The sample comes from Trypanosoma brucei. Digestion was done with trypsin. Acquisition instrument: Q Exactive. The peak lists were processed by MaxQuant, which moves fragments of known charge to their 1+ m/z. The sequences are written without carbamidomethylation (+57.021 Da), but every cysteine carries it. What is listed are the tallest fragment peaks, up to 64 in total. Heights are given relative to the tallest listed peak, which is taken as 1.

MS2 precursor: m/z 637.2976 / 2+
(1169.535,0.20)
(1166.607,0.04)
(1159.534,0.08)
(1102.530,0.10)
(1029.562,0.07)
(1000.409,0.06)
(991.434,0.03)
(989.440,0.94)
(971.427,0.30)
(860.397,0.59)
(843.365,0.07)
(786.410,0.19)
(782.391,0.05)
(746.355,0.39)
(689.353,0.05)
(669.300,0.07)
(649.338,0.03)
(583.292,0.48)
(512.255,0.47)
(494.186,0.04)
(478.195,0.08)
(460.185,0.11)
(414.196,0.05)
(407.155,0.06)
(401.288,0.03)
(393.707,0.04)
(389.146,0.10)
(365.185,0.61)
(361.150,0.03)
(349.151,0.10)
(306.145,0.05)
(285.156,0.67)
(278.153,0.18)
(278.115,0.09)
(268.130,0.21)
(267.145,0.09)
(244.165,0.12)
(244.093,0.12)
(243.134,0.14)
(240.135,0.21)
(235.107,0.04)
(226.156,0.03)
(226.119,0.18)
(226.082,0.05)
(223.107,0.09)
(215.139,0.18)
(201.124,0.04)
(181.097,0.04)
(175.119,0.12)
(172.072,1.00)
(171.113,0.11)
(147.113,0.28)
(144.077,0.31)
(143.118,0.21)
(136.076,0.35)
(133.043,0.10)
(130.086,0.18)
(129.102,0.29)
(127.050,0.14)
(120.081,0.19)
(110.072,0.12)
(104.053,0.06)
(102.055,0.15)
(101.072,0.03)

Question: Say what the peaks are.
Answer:
147.113 → y1 +K
278.153 → y2 +M
365.185 → y3 +S
512.255 → y4 +F
583.292 → y5 +A
746.355 → y6 +Y
860.397 → y7 +N
989.440 → y8 +E
1102.530 → y9 +L
172.072 → b2 +NG
285.156 → b3 +L
414.196 → b4 +E
129.102 → y1-H2O
130.086 → y1-NH3
843.365 → y7-NH3
971.427 → y8-H2O
267.145 → b3-H2O
268.130 → b3-NH3
144.077 → a2
143.118 → internal-GL-CO
171.113 → internal-GL
215.139 → internal-LE-CO
226.082 → internal-EN-H2O
235.107 → internal-YA
243.134 → internal-LE
244.093 → internal-EN
278.115 → internal-NY
306.145 → internal-AFS
349.151 → internal-NYA
389.146 → internal-ENY-H2O
407.155 → internal-ENY
478.195 → internal-ENYA
102.055 → imm(E)
104.053 → imm(M)
120.081 → imm(F)
136.076 → imm(Y)

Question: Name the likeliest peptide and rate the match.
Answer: NGLENYAFSMK
Confidence in the match: 99%
Runners-up: n/a

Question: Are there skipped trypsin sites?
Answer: None were missed.